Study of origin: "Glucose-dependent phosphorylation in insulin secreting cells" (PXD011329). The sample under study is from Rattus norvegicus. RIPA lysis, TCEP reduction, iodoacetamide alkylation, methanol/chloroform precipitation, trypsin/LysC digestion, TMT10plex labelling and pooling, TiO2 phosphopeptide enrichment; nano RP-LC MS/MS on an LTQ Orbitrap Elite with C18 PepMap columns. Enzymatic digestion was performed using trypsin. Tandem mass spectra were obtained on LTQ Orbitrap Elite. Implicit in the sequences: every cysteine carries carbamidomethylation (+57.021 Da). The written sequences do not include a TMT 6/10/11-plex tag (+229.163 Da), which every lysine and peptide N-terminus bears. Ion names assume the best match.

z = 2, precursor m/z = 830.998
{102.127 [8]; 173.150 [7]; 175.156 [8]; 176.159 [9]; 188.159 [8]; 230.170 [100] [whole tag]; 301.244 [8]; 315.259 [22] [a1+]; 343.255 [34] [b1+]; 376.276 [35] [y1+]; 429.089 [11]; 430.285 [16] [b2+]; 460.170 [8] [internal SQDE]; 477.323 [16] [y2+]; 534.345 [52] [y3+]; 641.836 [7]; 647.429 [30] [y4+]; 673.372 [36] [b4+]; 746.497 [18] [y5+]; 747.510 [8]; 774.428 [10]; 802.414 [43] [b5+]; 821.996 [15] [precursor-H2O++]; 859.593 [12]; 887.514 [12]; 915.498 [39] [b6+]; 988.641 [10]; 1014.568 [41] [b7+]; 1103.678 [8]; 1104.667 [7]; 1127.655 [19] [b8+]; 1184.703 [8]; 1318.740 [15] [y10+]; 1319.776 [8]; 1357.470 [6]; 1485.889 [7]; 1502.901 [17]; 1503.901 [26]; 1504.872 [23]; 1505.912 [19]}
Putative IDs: {"LSQDEIVLGTK": "firm"}
Share of listed intensity explained: 69%; Backbone bonds with an ion: 9 of 10; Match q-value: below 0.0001; Observed mass: 1659.981 Da